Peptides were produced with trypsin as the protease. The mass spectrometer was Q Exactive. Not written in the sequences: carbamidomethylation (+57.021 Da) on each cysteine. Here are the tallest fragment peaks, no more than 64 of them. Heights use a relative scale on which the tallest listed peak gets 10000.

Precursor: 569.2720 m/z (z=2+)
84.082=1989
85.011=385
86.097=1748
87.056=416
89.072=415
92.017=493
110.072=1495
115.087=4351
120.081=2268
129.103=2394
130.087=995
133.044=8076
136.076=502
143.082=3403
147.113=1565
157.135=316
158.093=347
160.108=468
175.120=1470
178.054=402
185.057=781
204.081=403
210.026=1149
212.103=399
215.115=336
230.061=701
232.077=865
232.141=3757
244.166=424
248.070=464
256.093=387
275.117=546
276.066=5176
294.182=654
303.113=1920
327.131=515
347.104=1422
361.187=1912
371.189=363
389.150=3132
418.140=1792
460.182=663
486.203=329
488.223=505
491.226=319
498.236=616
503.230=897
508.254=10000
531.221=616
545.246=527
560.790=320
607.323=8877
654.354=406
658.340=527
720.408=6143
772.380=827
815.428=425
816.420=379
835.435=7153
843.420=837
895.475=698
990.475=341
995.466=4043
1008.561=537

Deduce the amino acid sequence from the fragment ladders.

Precursor m/z 569.2720 at 2+ works out to 1136.529 Da neutral mass.

y ladder (C-terminus first), start = water + proton (19.018):
y1 175.120: +156.102 = R
y2 232.141: +57.021 = G
y3 361.187: +129.046 = E
y4 508.254: +147.067 = F
y5 607.323: +99.069 = V
y6 720.408: +113.085 = L/I
y7 835.435: +115.027 = D
y8 995.466: +160.031 = C(+57.02)
Subtracting the last y ion from MH+: 142.07 = a gap consistent with A + A

b ladder, starting at 1.007 for a proton, read from the N-terminus:
b2 143.082: +142.075 = a gap consistent with A + A
b3 303.113: +160.031 = C(+57.02)
b4 418.140: +115.027 = D
b5 531.221: +113.081 = L/I

That gives {142.075}CDLVFEGR; these steps do not settle the rest. Any L could be I.

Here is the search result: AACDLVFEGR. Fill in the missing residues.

The gap of 142.075 is AA, calculated 142.074.
The whole peptide comes to 1136.528 Da, against 1136.529 measured.

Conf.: 0.99
Peak annotations:
ion	m/z
Imm-L/I	86.097
a2	115.087
Imm-F	120.081
Imm-C(cam)	133.044
b2	143.082
y1-17	158.093
y1	175.120
int. AC-28	204.081
y2-17	215.115
int. AC	232.077
y2	232.141
int. CD-28	248.070
a3	275.117
int. CD	276.066
b3	303.113
int. ACD	347.104
y3	361.187
int. CDL	389.150
b4	418.140
int. CDLV	488.223
y4-17	491.226
y8^2	498.236
a5	503.230
y4	508.254
b5	531.221
y5	607.323
y6	720.408
y7	835.435
y8	995.466